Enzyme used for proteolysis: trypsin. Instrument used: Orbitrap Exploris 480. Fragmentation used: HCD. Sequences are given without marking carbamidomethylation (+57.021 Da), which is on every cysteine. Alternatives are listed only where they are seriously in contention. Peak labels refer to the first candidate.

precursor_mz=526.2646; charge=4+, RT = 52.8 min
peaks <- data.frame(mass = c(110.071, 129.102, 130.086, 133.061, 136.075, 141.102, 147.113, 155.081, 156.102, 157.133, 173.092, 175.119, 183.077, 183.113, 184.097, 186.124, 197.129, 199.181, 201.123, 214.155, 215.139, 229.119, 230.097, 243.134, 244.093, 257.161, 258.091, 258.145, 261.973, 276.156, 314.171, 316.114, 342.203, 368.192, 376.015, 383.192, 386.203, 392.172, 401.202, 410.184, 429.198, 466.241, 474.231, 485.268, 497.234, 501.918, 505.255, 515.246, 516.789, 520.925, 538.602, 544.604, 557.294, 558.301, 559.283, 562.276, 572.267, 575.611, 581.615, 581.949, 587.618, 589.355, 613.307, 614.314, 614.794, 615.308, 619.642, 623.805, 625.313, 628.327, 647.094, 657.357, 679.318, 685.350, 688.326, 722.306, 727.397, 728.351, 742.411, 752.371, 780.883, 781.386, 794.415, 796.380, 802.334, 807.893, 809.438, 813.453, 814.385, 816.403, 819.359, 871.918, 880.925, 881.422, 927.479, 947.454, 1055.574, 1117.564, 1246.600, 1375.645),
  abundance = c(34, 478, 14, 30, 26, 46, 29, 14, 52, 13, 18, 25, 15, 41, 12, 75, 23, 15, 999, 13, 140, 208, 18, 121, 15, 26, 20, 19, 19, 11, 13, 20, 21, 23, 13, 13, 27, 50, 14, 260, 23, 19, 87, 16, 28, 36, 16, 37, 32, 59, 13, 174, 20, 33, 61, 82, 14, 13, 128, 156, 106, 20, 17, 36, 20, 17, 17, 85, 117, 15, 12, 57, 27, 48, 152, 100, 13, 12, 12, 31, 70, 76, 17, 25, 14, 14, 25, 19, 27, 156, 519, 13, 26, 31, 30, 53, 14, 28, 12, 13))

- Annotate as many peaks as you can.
  - y1, 175.12
- y3, 392.17
- y4, 505.26
- y5, 562.28
- y6, 722.31
- y7, 819.36
- y7^2, 410.18
- y8, 947.45
- y8^2, 474.23
- y10, 1117.56
- y10^2, 559.28
- y11, 1246.60
- y11^2, 623.81
- y12, 1375.65
- y12^2, 688.33
- y13^2, 752.37
- y13^3, 501.92
- y14^2, 780.88
- y14^3, 520.93
- y15^2, 816.40
- y15^3, 544.60
- y16^2, 880.93
- y16^3, 587.62
- y17^3, 625.31
- b2, 229.12
- b3, 342.20
- b7, 727.40
- y7-NH3, 802.33
- y11-H2O^2, 614.79
- y12-H2O^2, 679.32
- y15-NH3^2, 807.89
- y16-H2O^2, 871.92
- a2, 201.12
- int. GK, 186.12
- int. LE-CO, 215.14
- int. PC-CO, 230.10
- int. LE, 243.13
- int. AGK, 257.16
- int. PC, 258.09
- int. KE, 258.15
- int. LEA, 314.17
- int. EEG, 316.11
- int. EAGK, 386.20
- int. EEGI, 429.20
- y14^2 M+1, 781.39
- y16^2 M+1, 881.42

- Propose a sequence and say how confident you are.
  DILEAGKEEGIKPCGLGCR
Assignment confidence: confident, 99%
Next best: nothing close

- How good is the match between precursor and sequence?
  The error is -0.2 ppm relative to the theoretical m/z of 526.2647.

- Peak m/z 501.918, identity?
  The peak at m/z 501.918 is y13^3: the last 13 residues (KEEGIKPCGLGCR), charge 3+.

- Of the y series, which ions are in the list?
  y1, y3, y4, y5, y6, y7, y8, y10, y11, y12, y13, y14, y15, y16 and y17.